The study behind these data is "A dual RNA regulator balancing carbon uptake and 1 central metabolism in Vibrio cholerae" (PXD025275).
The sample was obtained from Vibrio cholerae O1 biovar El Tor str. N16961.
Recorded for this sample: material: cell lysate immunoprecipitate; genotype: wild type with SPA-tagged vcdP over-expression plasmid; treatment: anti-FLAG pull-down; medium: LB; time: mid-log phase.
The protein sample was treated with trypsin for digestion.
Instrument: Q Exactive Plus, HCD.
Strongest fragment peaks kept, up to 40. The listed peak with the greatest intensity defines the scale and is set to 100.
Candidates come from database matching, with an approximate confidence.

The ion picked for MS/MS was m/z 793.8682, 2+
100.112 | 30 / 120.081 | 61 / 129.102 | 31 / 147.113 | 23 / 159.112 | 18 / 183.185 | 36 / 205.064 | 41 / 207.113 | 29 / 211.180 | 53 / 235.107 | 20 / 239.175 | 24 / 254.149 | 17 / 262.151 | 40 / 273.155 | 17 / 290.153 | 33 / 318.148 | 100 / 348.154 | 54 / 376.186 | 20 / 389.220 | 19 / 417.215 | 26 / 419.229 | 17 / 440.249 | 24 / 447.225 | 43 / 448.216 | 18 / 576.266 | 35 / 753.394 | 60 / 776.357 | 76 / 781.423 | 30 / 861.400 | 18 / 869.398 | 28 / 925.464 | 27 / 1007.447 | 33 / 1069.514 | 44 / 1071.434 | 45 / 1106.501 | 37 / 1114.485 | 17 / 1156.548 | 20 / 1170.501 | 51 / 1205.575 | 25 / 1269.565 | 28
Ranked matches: {"M[Oxidation]GLVVMDDSESIM[Oxidation]K": "tentative", "M[Oxidation]GLVVM[Oxidation]DDSESIMK": "tentative"}
Localization is not certain.
Measured neutral mass: 1585.722 Da
Fragment matches (first sequence):
318.148	b3
1170.501	y10
1071.434	y9
205.064	b2
1106.501	y10-CH4SO
290.153	a3
129.102	y1-H2O
1269.565	y11
417.215	b4
1205.575	y11-CH4SO
147.113	y1
389.220	y3-H2O
254.149	b3-CH4SO